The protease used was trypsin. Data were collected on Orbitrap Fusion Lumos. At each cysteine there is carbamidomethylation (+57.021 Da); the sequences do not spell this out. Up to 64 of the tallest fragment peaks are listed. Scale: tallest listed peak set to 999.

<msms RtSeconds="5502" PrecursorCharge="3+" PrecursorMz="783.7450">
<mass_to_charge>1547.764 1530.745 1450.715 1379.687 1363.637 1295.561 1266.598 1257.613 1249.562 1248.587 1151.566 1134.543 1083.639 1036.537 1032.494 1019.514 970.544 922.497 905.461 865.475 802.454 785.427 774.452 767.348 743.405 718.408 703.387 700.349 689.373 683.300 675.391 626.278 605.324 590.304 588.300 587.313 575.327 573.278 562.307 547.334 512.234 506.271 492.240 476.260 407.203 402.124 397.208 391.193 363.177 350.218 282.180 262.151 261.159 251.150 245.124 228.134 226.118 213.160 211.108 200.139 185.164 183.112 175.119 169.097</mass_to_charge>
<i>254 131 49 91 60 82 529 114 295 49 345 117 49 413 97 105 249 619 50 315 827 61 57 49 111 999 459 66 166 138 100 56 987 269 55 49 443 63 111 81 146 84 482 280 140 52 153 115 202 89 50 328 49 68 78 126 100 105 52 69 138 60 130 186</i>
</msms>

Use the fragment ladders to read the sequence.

Given a precursor m/z of 783.7450 and a charge of 3+, the neutral mass equals 2348.213 Da.

Reading from the C-terminal end, the y series starts at water plus a proton (19.018):
y1 175.119: +156.101 = R
y2 262.151: +87.032 = S
y3 391.193: +129.042 = E
y4 492.240: +101.047 = T
y5 605.324: +113.084 = L/I
y6 718.408: +113.084 = L/I
y7 865.475: +147.067 = F
y8 922.497: +57.022 = G
y9 1036.537: +114.040 = N
y10 1151.566: +115.029 = D
y11 1266.598: +115.032 = D
y12 1379.687: +113.089 = L/I
y13 1450.715: +71.028 = A
y14 1547.764: +97.049 = P
The gap from the last y ion to the whole peptide (MH+) is 801.46, which corresponds to unidentified residues

Take a proton (1.007) as the start and read the b series from the N-terminus:
b2 228.134: +227.127 = possibly A + R, or L/I + N, or Q + V
b(n) 590.304: +362.170 = unidentified residues
b(n) 703.387: +113.083 = L/I
b(n) 802.454: +99.067 = V
b(n) 970.544: +168.090 = possibly A + P
b(n) 1083.639: +113.095 = L/I

Result: [227.127 Da][362.170 Da]LVPALDDNGFLLTESR, incomplete where a mass is shown. Leu and Ile weigh the same, so both are written L.

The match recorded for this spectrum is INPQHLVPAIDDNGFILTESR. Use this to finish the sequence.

IN accounts for the 227.127 gap (calc. 227.127).
PQH accounts for the 362.170 gap (calc. 362.170).
Total: 2348.212 Da calculated, 2348.213 Da from the precursor.

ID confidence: 0.99
Labelled peaks: int. PA at 169.097 | y1 at 175.119 | int. LV-CO at 185.164 | a2 at 200.139 | b2-NH3 at 211.108 | int. LV at 213.160 | int. PQ at 226.118 | b2 at 228.134 | y2-NH3 at 245.124 | int. HL at 251.150 | int. FI at 261.159 | y2 at 262.151 | int. PAI at 282.180 | int. HLV at 350.218 | int. PQH at 363.177 | y3 at 391.193 | int. PAID at 397.208 | int. DDNG at 402.124 | int. PQHL at 476.260 | y4 at 492.240 | int. PAIDD at 512.234 | a5 at 562.307 | b5-NH3 at 573.278 | int. PQHLV at 575.327 | y5-H2O at 587.313 | y5-NH3 at 588.300 | b5 at 590.304 | y5 at 605.324 | int. PAIDDN at 626.278 | a6 at 675.391 | b6 at 703.387 | y6 at 718.408 | b7-NH3 at 785.427 | b7 at 802.454 | y7 at 865.475 | y8 at 922.497 | b9 at 970.544 | y9-NH3 at 1019.514 | y9 at 1036.537 | b10 at 1083.639 | y10-NH3 at 1134.543 | y10 at 1151.566 | y11-H2O at 1248.587 | y11-NH3 at 1249.562 | y11 at 1266.598 | y12 at 1379.687 | y13 at 1450.715 | y14-NH3 at 1530.745 | y14 at 1547.764